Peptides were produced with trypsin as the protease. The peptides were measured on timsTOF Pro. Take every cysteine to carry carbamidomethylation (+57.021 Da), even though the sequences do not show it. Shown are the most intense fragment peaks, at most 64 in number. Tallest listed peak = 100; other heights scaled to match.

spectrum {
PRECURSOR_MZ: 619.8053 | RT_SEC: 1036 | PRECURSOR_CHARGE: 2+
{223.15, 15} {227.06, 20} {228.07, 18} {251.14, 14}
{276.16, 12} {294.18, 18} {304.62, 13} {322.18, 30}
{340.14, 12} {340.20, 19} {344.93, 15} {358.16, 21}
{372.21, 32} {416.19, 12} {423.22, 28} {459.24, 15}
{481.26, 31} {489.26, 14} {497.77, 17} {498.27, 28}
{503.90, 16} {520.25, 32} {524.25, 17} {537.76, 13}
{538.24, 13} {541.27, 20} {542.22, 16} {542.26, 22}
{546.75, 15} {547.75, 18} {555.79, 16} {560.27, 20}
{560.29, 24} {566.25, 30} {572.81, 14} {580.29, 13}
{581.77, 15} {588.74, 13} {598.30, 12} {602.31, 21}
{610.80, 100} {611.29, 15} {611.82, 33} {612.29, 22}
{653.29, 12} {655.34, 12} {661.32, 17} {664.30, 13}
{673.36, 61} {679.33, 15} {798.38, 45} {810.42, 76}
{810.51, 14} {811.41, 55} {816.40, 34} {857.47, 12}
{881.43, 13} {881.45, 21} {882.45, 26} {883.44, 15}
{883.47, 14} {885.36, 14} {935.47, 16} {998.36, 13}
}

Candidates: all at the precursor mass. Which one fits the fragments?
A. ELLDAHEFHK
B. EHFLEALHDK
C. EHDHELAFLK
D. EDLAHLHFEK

D - EDLAHLHFEK. Matches among the b and y ions: 3 for A, 1 for B, 1 for C and 12 for D.

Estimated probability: 99%
Identified fragments:
227.06: b2-H2O
276.16: y2
358.16: b3
423.22: y3
459.24: int. AHLH
489.26: y8-NH3(2+)
497.77: y8(2+)
537.76: b9-H2O(2+)
542.26: y4-H2O
546.75: b9(2+)
560.29: y4
566.25: b5
610.80: precursor-H2O(2+)
611.29: precursor-NH3(2+)
655.34: y5-H2O
661.32: b6-H2O
673.36: y5
679.33: b6
798.38: b7-H2O
810.42: y6
816.40: b7
881.45: y7